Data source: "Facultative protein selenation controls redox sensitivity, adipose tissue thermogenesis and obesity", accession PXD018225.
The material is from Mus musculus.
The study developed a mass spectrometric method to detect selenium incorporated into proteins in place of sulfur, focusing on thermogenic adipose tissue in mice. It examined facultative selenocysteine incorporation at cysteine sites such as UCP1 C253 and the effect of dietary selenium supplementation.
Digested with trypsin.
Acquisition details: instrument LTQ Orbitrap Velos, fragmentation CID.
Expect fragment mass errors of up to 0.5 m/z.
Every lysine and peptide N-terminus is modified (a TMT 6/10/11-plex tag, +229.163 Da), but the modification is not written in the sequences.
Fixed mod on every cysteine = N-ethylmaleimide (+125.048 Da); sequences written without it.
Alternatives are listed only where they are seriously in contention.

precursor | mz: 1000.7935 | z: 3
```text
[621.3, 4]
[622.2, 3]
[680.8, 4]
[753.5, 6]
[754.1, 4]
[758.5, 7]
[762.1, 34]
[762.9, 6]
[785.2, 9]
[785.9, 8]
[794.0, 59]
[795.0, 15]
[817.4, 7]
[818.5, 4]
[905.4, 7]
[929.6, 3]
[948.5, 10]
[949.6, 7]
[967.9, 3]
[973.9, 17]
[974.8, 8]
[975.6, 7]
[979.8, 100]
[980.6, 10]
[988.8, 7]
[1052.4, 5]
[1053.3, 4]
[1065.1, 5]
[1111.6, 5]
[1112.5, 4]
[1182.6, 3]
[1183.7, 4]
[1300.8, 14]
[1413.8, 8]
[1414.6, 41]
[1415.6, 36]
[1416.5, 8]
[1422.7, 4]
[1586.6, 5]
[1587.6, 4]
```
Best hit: VEYPVMYSTDPENGHM(ox)FNCIQR, 0.90
Elemental formula: C128[13C]4H195N32[15N]O41S3 | Calculated mass: 2999.3455 Da | Matched intensity: 51% | Cleavages seen: 10 of 21 | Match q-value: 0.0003 | From protein: Glutathione S-transferase 3, mitochondrial (Mgst3, Q9CPU4) | Protein positions: 38-59 | Observed mass: 2999.359 Da | Residues whose order the peaks leave open: V1-Y3, S8-D10, P11-E12, N13-H15, F17-Q21
Peak assignments: 905.4 [y6] | 1052.4 [y7] | 680.8 [y10++] | 1586.6 [y12] | 794.0 [y12++] | 762.1 [y18+++] | 621.3 [b3] | 817.4 [b5] | 948.5 [b6] | 1111.6 [b7] | 1414.6 [b10] | 1413.8 [b21++] | 785.2 [y12-H2O++ or y12-NH3++] | 818.5 [b5 isotope] | 949.6 [b6 isotope] | 1053.3 [y7 isotope] | 1112.5 [b7 isotope] | 1415.6 [b10 isotope] | 1587.6 [y12 isotope]